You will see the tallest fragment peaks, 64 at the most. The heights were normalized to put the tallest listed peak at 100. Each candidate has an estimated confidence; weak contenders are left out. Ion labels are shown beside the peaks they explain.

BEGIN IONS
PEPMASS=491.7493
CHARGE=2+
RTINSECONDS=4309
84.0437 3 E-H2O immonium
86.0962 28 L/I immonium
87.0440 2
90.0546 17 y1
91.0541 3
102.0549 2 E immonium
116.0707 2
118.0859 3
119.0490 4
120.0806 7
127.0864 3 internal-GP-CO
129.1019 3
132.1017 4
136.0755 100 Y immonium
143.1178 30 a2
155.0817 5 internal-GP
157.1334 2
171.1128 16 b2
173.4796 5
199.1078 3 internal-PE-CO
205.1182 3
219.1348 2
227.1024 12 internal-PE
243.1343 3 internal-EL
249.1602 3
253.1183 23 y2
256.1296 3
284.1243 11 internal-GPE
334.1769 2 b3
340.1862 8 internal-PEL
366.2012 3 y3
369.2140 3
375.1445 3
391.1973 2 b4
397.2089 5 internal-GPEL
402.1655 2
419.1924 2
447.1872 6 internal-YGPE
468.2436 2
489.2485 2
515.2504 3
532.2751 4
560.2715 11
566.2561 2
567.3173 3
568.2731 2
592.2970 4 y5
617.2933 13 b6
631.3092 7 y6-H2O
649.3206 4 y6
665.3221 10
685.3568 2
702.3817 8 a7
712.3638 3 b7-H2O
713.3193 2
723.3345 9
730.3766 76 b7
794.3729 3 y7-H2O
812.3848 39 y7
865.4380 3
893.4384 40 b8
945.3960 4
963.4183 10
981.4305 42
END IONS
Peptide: AVYGPELYA - 0.99
Modifications: none
Cleavages seen: 6 of 8
Protein match: RNA binding protein fox-1 homolog 2 (RBFOX2, O43251)
Location: 221-229
Taxon: Homo sapiens
Order not fixed by the main ion series: A1-V2, P5-E6

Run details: The sample originates from Homo sapiens. Recorded for this sample: run type: fraction series; strain: SK-N-MC expressing HLA-A*02:01; material: cells; health: Ewing sarcoma; treatment: untreated; extract: HLA class I peptides (bb7.2 immunoprecipitation); fraction: 10. The peptides were not produced by a protease digestion step. Data were collected on Orbitrap Fusion.